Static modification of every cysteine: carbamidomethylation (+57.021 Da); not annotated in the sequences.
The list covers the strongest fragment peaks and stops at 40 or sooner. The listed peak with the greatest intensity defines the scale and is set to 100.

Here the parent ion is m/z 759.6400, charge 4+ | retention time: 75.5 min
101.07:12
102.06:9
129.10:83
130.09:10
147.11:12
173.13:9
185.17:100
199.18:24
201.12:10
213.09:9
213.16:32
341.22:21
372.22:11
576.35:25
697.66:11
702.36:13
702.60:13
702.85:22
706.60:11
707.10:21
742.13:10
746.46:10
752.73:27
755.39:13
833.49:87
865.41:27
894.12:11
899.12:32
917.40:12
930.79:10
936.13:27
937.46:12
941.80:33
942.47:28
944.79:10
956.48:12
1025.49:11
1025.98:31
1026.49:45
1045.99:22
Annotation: {"imm. Q": 101.07, "imm. E": 102.06, "y1-H2O": 129.10, "y1-NH3": 130.09, "y1": 147.11, "int(IS-CO)": 173.13, "a2": 185.17, "int(IS)": 201.12, "b2": 213.16, "b3": 341.22, "y5": 576.35, "y26++++": 706.60, "y7": 746.46, "parent-NH3++++": 755.39, "y8": 833.49, "y25+++": 899.12, "y26+++": 941.80, "b18-H2O++": 956.48}
Interpretation: VIQSADSKTKENVNATENCISAVGKIMK
Confidence: uncertain, 60%
Lower-ranked matches: none
Precursor neutral mass: 3034.531 Da

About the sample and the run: The sample was prepared from Homo sapiens. Recorded for this sample: strain: K562; material: cytoplasmic fraction; extract: total protein; method: nanoLC-MS/MS Q Exactive Plus, data-dependent. Proteolysis was carried out with trypsin. Precursors were fragmented using HCD.